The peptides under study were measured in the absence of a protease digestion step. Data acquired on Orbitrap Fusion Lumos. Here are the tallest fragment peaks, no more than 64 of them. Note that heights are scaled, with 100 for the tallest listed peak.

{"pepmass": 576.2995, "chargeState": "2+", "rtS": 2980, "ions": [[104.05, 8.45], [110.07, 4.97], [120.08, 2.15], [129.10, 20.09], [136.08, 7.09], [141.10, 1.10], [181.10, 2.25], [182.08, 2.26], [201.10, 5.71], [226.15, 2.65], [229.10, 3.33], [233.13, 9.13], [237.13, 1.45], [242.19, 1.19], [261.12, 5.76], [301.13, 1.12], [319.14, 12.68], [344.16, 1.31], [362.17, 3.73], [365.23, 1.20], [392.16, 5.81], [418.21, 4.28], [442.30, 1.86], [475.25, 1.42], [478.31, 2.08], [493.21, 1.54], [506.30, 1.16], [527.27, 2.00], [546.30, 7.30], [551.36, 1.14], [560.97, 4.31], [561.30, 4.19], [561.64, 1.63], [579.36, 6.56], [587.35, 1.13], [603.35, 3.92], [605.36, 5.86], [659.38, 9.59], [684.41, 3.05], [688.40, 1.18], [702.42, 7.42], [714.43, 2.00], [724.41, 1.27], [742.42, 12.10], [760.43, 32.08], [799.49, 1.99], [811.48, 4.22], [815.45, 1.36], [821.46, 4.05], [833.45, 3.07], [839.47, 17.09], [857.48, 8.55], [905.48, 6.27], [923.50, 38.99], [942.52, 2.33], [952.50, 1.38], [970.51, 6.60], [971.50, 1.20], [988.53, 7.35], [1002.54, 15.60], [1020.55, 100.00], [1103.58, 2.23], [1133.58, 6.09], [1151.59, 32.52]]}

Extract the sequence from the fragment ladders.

A neutral mass of 1150.584 Da follows from the precursor at m/z 576.2995 with charge 2+.

y ladder as read from the C-terminus, with water plus a proton (19.018) as the base:
y1 182.08: +163.06 = Y
y2 319.14: +137.06 = H
y3 418.21: +99.07 = V
y4 546.30: +128.09 = K
y5 659.38: +113.08 = L/I
y6 760.43: +101.05 = T
y7 923.50: +163.07 = Y
y8 1020.55: +97.05 = P
MH+ - last y ion: 131.04 = M

The b ions, taken from the N-terminus, build up from a proton (1.007):
b2 229.10: +228.09 = maybe D + L/I, or E + V, or M + P, or N + N; order not shown
b3 392.16: +163.06 = Y
b4 493.21: +101.05 = T
b ion 833.45: +340.24 = a gap, left open
b ion 970.51: +137.06 = H
Going from the last b ion to the whole peptide (MH+ minus water): 163.07 = Y

The peptide assignment is MPYTLKVHY, for which the calculated mass is 1150.585 Da. Caveat: nothing in these steps tells L from I.

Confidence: 99%
Peak labels:
| m/z | ion |
|---|---|
| 182.08 | y(1) |
| 319.14 | y(2) |
| 418.21 | y(3) |
| 546.30 | y(4) |
| 659.38 | y(5) |
| 760.43 | y(6) |
| 923.50 | y(7) |
| 1020.55 | y(8) |
| 229.10 | b(2) |
| 392.16 | b(3) |
| 493.21 | b(4) |
| 833.45 | b(7) |
| 970.51 | b(8) |
| 301.13 | y(2)-18 |
| 742.42 | y(6)-18 |
| 905.48 | y(7)-18 |
| 1002.54 | y(8)-18 |
| 815.45 | b(7)-18 |
| 952.50 | b(8)-18 |
| 201.10 | a(2) |
| 942.52 | a(8) |
| 1151.59 | precursor |
| 233.13 | int PY-28 |
| 237.13 | int VH |
| 242.19 | int LK |
| 261.12 | int PY |
| 344.16 | int PYT-18 |
| 362.17 | int PYT |
| 365.23 | int KVH |
| 442.30 | int TLKV |
| 475.25 | int PYTL |
| 478.31 | int LKVH |
| 506.30 | int YTLK |
| 603.35 | int PYTLK |
| 702.42 | int PYTLKV |
| 104.05 | M immonium |
| 110.07 | H immonium |
| 136.08 | Y immonium |